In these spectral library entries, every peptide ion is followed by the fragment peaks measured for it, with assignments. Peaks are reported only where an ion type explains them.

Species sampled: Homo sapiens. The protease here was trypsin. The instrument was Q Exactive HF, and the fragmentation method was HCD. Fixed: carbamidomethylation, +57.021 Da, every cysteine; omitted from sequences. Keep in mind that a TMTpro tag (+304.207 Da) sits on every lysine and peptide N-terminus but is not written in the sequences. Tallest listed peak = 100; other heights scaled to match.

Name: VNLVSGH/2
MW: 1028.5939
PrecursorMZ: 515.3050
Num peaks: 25
110.072 67 Imm-H
138.066 2 y1-H2O
156.077 100 y1
195.088 10 y2-H2O
213.098 34 y2
228.134 2 internal NL
282.120 3 y3-H2O
300.130 28 y3
305.215 9 tag ion
327.204 2 internal NLV
376.288 7 a1
399.199 4 y4
404.283 19 b1
490.332 2 a2
518.326 48 b2
603.416 15 a3
626.325 2 y6
631.411 49 b3
702.484 4 a4
730.480 17 b4
789.522 1 a5
799.502 4 b5-H2O
817.512 9 b5
856.522 4 b6-H2O
874.536 7 b6
Match confidence: near certain